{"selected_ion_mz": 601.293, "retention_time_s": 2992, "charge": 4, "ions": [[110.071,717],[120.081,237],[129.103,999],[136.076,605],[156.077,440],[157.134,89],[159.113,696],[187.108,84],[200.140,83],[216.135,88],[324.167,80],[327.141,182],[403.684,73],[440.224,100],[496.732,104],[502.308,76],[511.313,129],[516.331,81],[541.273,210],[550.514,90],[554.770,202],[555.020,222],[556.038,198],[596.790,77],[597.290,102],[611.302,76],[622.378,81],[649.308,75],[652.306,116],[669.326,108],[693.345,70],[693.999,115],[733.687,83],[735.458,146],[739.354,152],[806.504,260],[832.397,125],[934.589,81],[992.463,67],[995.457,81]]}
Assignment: SVHSRFYDLSSKYYQTIGNH (near certain)
Theoretical neutral mass: 2401.1451 Da
Share of listed intensity explained: 64%
Bonds covered: 12 of 19
Peaks accounted for:
- 156.077: y1
- 327.141: y3
- 440.224: y4
- 541.273: y5
- 669.326: y6
- 832.397: y7
- 995.457: y8
- 649.308: y11^2
- 739.354: y18^3
- 554.770: y18^4
- 187.108: b2
- 324.167: b3
- 992.463: b8
- 496.732: b8^2
- 596.790: b10^2
- 652.306: y6-17
- 597.290: y10-17^2
- 159.113: a2
- 216.135: SK internal
- 110.071: H immonium
- 120.081: F immonium
- 136.076: Y immonium
- 555.020: y18^4+i

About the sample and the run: The study covers Escherichia coli and Homo sapiens. Conditions of this sample: strain: A549; material: cells. The peptides were not produced by a protease digestion step. The instrument in this experiment was Orbitrap Exploris 480; ions were fragmented by HCD.